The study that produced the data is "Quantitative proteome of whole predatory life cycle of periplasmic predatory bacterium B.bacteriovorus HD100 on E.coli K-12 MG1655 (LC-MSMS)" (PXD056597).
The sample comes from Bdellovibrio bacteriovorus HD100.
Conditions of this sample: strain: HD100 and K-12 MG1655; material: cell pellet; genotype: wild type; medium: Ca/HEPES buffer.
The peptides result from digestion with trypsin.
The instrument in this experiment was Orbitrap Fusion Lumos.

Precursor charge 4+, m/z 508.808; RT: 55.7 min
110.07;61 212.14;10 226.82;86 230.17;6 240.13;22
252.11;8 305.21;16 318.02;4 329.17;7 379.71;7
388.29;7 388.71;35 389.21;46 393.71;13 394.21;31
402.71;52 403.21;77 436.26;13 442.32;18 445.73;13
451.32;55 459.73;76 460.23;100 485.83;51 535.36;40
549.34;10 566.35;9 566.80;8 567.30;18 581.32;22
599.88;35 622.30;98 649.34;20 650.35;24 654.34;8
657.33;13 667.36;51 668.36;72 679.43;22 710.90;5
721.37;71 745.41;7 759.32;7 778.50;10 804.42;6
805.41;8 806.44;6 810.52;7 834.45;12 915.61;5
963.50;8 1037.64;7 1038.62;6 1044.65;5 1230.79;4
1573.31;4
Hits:
- [TMTpro]-SDDVIEVSK[TMTpro]K[TMTpro]: 99%
Modifications: a TMTpro tag on the N-terminus, a TMTpro tag on K9 and a TMTpro tag on K10
Elemental formula: C71[13C]21H157N15[15N]6O28
Explained intensity: 28%
Bond coverage: 7 of 9
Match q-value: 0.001
Protein: Restriction endonuclease type I HsdR N-terminal domain-containing protein (Bd2673, Q6MJU5)
Taxon: Bdellovibrio bacteriovorus
Neutral mass: 2031.203 Da
Order not shown by the fragments: S1-D3
Ion assignments:
451.32,y1 +K[TMTpro]
442.32,y2^2+ +K[TMTpro]
485.83,y3^2+ +S
535.36,y4^2+ +V
599.88,y5^2+ +E
622.30,b3 +[TMTpro]-SDD
721.37,b4 +V
834.45,b5 +I
963.50,b6 +E
305.21,tag ion